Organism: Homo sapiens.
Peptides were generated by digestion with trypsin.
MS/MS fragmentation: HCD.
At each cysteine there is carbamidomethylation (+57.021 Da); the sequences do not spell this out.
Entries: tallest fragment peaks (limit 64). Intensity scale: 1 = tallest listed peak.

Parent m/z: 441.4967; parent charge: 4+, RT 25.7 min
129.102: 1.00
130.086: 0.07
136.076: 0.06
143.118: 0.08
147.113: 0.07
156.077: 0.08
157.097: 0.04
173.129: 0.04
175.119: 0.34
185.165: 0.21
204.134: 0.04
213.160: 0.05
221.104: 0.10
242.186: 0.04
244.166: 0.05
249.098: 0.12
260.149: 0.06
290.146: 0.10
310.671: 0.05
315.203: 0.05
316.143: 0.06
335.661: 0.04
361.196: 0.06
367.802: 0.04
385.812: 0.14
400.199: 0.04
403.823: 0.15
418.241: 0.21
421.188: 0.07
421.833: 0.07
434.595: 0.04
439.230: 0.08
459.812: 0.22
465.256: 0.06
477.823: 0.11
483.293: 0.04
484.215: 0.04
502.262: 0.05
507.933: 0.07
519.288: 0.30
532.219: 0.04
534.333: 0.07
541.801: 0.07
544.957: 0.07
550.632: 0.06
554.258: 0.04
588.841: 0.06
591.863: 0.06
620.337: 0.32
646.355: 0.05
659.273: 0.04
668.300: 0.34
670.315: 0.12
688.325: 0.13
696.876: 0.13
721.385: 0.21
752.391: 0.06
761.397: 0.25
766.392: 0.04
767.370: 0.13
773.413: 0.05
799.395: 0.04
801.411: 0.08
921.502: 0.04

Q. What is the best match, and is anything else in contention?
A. LKETDRVSITTTKDR
Assignment confidence: 99%

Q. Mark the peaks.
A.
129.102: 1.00 none
130.086: 0.07 none
136.076: 0.06 none
143.118: 0.08 none
147.113: 0.07 none
156.077: 0.08 none
157.097: 0.04 none
173.129: 0.04 none
175.119: 0.34 y1
185.165: 0.21 none
204.134: 0.04 none
213.160: 0.05 none
221.104: 0.10 none
242.186: 0.04 b2
244.166: 0.05 none
249.098: 0.12 none
260.149: 0.06 y4++
290.146: 0.10 y2
310.671: 0.05 y5++
315.203: 0.05 none
316.143: 0.06 none
335.661: 0.04 none
361.196: 0.06 y6++
367.802: 0.04 none
385.812: 0.14 none
400.199: 0.04 none
403.823: 0.15 none
418.241: 0.21 y3
421.188: 0.07 none
421.833: 0.07 none
434.595: 0.04 none
439.230: 0.08 none
459.812: 0.22 none
465.256: 0.06 b8++
477.823: 0.11 none
483.293: 0.04 none
484.215: 0.04 none
502.262: 0.05 y4-NH3
507.933: 0.07 y13+++
519.288: 0.30 y4
532.219: 0.04 none
534.333: 0.07 none
541.801: 0.07 none
544.957: 0.07 none
550.632: 0.06 y14+++
554.258: 0.04 none
588.841: 0.06 y10++
591.863: 0.06 none
620.337: 0.32 y5
646.355: 0.05 y11++
659.273: 0.04 none
668.300: 0.34 none
670.315: 0.12 none
688.325: 0.13 none
696.876: 0.13 y12++
721.385: 0.21 y6
752.391: 0.06 y13-H2O++
761.397: 0.25 y13++
766.392: 0.04 none
767.370: 0.13 none
773.413: 0.05 none
799.395: 0.04 none
801.411: 0.08 none
921.502: 0.04 y8

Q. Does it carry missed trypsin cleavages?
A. The number of missed sites is 3: after K2, R6 and K13.

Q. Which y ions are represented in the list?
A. y1, y2, y3, y4, y5, y6, y8, y10, y11, y12, y13 and y14.

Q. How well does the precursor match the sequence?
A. Calculated m/z: 441.4969; error: -0.4 ppm.